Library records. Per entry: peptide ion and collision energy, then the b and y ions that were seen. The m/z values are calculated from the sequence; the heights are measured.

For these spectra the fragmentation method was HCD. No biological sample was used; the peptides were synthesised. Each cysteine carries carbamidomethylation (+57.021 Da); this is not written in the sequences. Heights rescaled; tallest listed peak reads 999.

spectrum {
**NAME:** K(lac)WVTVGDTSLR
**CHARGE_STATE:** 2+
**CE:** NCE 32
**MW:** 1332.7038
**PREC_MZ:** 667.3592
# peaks
* Mz:175.119 h:380 id:y1
* Mz:288.203 h:71 id:y2
* Mz:375.235 h:21 id:y3
* Mz:387.203 h:673 id:b2
* Mz:476.283 h:305 id:y4
* Mz:486.271 h:281 id:b3
* Mz:567.301 h:14 id:y10²⁺
* Mz:580.303 h:25 id:b10²⁺
* Mz:591.310 h:75 id:y5
* Mz:648.331 h:601 id:y6
* Mz:686.387 h:30 id:b5
* Mz:743.409 h:4 id:b6
* Mz:747.400 h:255 id:y7
* Mz:848.447 h:910 id:y8
* Mz:858.436 h:4 id:b7
* Mz:947.516 h:999 id:y9
* Mz:1133.595 h:248 id:y10
}

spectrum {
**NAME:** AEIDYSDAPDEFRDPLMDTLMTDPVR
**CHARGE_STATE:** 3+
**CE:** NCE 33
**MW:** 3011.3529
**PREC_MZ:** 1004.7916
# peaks
* Mz:175.119 h:124 id:y1
* Mz:201.087 h:530 id:b2
* Mz:314.171 h:43 id:b3
* Mz:371.240 h:999 id:y3
* Mz:429.198 h:122 id:b4
* Mz:486.267 h:33 id:y4
* Mz:524.261 h:16 id:y9²⁺
* Mz:587.315 h:41 id:y5
* Mz:592.261 h:20 id:b5
* Mz:679.293 h:11 id:b6
* Mz:694.849 h:10 id:y12²⁺
* Mz:718.355 h:102 id:y6
* Mz:830.413 h:27 id:y14²⁺
* Mz:831.439 h:46 id:y7
* Mz:865.357 h:13 id:b8
* Mz:903.948 h:79 id:y15²⁺
* Mz:932.487 h:232 id:y8
* Mz:968.469 h:145 id:y16²⁺
* Mz:1025.982 h:20 id:y17²⁺
* Mz:1047.514 h:80 id:y9
* Mz:1074.509 h:391 id:y18²⁺
* Mz:1110.027 h:411 id:y19²⁺
* Mz:1167.541 h:116 id:y20²⁺
* Mz:1178.554 h:72 id:y10
* Mz:1211.057 h:317 id:y21²⁺
* Mz:1291.638 h:10 id:y11
* Mz:1292.588 h:178 id:y22²⁺
* Mz:1350.102 h:171 id:y23²⁺
* Mz:1388.691 h:186 id:y12
* Mz:1406.644 h:51 id:y24²⁺
* Mz:1503.718 h:26 id:y13
}

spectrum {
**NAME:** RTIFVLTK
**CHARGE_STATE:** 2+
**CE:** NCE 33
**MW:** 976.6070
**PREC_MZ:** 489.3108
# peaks
* Mz:147.113 h:575 id:y1
* Mz:248.160 h:599 id:y2
* Mz:259.658 h:46 id:b4²⁺
* Mz:361.245 h:86 id:y3
* Mz:371.240 h:77 id:b3
* Mz:416.258 h:53 id:b7²⁺
* Mz:460.313 h:29 id:y4
* Mz:518.309 h:464 id:b4
* Mz:607.381 h:32 id:y5
* Mz:617.377 h:999 id:b5
* Mz:730.461 h:841 id:b6
* Mz:831.509 h:219 id:b7
}

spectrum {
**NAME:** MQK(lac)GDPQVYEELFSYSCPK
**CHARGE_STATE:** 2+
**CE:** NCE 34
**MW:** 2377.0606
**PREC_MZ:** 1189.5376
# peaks
* Mz:147.113 h:213 id:y1
* Mz:244.166 h:975 id:y2
* Mz:260.106 h:810 id:b2
* Mz:460.222 h:999 id:b3
* Mz:517.244 h:111 id:b4
* Mz:632.271 h:407 id:b5
* Mz:857.382 h:152 id:b7
* Mz:956.451 h:195 id:b8
* Mz:1059.988 h:78 id:y17²⁺
* Mz:1119.514 h:85 id:b9
* Mz:1918.853 h:68 id:y16
}

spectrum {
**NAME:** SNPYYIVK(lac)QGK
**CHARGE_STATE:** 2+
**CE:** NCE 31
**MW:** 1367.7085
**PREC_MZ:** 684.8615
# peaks
* Mz:147.113 h:678 id:y1
* Mz:202.082 h:723 id:b2
* Mz:204.134 h:258 id:y2
* Mz:299.135 h:314 id:b3
* Mz:316.192 h:6 id:y5²⁺
* Mz:332.193 h:336 id:y3
* Mz:454.266 h:63 id:y7²⁺
* Mz:462.198 h:51 id:b4
* Mz:519.269 h:99 id:b8²⁺
* Mz:532.309 h:807 id:y4
* Mz:584.324 h:342 id:y9²⁺
* Mz:631.377 h:674 id:y5
* Mz:641.346 h:26 id:y10²⁺
* Mz:744.461 h:477 id:y6
* Mz:907.525 h:999 id:y7
* Mz:1070.588 h:162 id:y8
* Mz:1165.589 h:8 id:b9
* Mz:1167.641 h:368 id:y9
}

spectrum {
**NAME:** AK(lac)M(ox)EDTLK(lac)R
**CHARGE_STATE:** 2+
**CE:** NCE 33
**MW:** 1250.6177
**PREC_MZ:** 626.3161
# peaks
* Mz:175.119 h:316 id:y1
* Mz:272.160 h:658 id:b2
* Mz:375.235 h:155 id:y2
* Mz:419.196 h:78 id:b3
* Mz:439.202 h:8 id:b7²⁺
* Mz:488.319 h:129 id:y3
* Mz:490.740 h:44 id:y7²⁺
* Mz:548.238 h:11 id:b4
* Mz:589.367 h:354 id:y4
* Mz:590.798 h:195 id:y8²⁺
* Mz:663.265 h:11 id:b5
* Mz:704.394 h:354 id:y5
* Mz:764.313 h:14 id:b6
* Mz:833.436 h:736 id:y6
* Mz:877.397 h:6 id:b7
* Mz:980.472 h:999 id:y7
}